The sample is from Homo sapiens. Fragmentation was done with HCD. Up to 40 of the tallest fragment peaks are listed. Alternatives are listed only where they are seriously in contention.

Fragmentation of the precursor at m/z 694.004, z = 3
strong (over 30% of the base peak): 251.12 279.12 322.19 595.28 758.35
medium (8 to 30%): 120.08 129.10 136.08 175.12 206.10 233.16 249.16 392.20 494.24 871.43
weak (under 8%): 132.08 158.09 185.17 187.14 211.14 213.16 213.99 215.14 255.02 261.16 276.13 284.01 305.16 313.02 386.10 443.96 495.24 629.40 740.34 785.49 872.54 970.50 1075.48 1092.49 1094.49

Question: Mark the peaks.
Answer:
322.19 → y2+
251.12 → a2+
595.28 → y5+
758.35 → y6+
279.12 → b2+
136.08 → immonium Y
120.08 → immonium F
871.43 → y7+
494.24 → y4+
392.20 → b3+
175.12 → y1+
233.16 → int(FL-CO)
1092.49 → b10-H2O+
185.17 → int(VL-CO)
305.16 → y2-NH3+
276.13 → int(FQ)
970.50 → y8+
213.16 → int(VL)
261.16 → int(FL)
158.09 → y1-NH3+
740.34 → y6-H2O+

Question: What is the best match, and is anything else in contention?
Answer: MFLFQGNNGTVLYTGDFR
Confidence in the match: almost certain, 99%

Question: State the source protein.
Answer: Protein artemis (DCLRE1C, Q96SD1), residues 121 to 138.

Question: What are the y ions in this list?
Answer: y1, y2, y4, y5, y6, y7 and y8.

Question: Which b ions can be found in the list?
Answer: b2 and b3.